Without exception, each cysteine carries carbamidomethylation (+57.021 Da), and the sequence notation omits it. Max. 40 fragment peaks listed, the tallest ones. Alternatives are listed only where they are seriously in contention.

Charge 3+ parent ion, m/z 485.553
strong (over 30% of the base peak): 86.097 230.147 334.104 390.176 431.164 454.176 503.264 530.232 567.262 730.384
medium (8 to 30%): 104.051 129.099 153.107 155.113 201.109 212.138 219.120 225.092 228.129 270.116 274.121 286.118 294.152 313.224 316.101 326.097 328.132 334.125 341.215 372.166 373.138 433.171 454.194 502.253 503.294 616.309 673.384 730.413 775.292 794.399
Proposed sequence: DAM[Oxidation]VPMGGLLCM[Oxidation]K (0.99)
Modifications: oxidation on M3 and oxidation on M12 | Calculated mass: 1453.6438 Da | Backbone bonds with an ion: 7 of 12 | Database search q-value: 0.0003 | Source protein: Tryptophanase (tnaA, Q8XB34) | Position in protein: 271-283 | Order not fixed by the main ion series: D1-M3, G7-L9, M12-K13
Ion assignments: Imm-L/I at 86.097, Imm-M at 104.051, y2 at 294.152, b3-H2O at 316.101, b3 at 334.104, internal-GGLL at 341.215, b4 at 433.171, y3 at 454.176, y4-CH4SO at 503.264, b5 at 530.232, y4 at 567.262, y7 at 794.399

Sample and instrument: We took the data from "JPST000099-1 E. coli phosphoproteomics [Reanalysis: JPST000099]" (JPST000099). The material is from Escherichia coli. Experimental condition: extract: phosphopeptide enrichment. The digest was prepared with trypsin. The spectra were recorded on TripleTOF 5600.